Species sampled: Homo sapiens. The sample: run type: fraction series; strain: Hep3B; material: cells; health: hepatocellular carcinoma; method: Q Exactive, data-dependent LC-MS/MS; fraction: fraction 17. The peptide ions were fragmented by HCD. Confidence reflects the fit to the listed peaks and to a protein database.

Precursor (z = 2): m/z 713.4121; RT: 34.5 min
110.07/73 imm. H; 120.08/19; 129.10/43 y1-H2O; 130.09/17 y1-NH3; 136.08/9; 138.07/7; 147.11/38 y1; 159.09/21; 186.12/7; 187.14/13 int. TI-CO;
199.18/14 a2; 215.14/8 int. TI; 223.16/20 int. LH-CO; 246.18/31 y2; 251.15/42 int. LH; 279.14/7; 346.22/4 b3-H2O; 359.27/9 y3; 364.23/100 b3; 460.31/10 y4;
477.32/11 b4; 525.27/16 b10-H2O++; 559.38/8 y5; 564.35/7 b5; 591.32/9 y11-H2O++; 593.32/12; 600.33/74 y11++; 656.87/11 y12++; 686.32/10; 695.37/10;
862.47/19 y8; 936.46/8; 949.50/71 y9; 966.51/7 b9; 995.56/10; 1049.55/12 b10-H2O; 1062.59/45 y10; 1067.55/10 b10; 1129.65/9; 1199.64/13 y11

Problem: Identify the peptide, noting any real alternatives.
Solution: ILHLSGMDVTIVK (prob. 99%)

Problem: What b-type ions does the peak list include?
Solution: b3, b4, b5, b9 and b10.

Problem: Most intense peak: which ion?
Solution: What appears at m/z 364.23 is b3, namely the first 3 residues (ILH), charge 1+.